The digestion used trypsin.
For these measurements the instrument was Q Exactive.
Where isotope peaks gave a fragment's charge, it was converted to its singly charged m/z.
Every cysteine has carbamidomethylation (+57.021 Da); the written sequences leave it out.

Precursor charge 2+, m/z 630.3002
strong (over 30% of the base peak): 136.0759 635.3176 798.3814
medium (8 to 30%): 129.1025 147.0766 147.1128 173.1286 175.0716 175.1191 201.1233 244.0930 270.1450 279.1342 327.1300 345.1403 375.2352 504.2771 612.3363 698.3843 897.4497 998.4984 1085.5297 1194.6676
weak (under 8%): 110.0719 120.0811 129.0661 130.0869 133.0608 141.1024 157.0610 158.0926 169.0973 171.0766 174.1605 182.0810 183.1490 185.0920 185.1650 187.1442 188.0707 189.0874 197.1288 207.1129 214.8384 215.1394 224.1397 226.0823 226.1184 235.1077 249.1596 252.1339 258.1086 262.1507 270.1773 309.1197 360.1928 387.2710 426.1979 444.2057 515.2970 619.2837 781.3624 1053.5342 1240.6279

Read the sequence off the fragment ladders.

Charge 2+ and m/z 630.3002 put the neutral mass of the precursor at 1258.586 Da.

From a start of water plus a proton (19.018), the y ions read from the C-terminal end:
y1 175.1191: +156.1013 = R
y2 262.1507: +87.0316 = S
y3 375.2352: +113.0845 = L/I
y4 504.2771: +129.0419 = E
y5 635.3176: +131.0405 = M
y6 798.3814: +163.0638 = Y
y7 897.4497: +99.0683 = V
y8 998.4984: +101.0487 = T
y9 1085.5297: +87.0313 = S
From: last y ion; to: whole peptide (MH+); difference: 174.06 = a mass that would fit S + S

These steps get as far as <gap 174.06>STVYMELSR, leaving the gaps open. Leu and Ile weigh the same, so both are written L.

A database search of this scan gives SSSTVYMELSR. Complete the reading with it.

- SS: calculated 174.064, observed 174.06
Whole peptide: calculated 1258.586 Da, measured 1258.586.

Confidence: 0.99
Explained peaks: 175.1191 (y1); 262.1507 (y2); 375.2352 (y3); 504.2771 (y4); 635.3176 (y5); 798.3814 (y6); 897.4497 (y7); 998.4984 (y8); 1085.5297 (y9); 175.0716 (b2); 158.0926 (y1-NH3); 781.3624 (y6-NH3); 157.0610 (b2-H2O); 244.0930 (b3-H2O); 345.1403 (b4-H2O); 444.2057 (b5-H2O); 147.0766 (a2); 171.0766 (int(ST-H2O)); 173.1286 (int(TV-CO)); 189.0874 (int(ST)); 201.1233 (int(TV)); 136.0759 (Y immonium)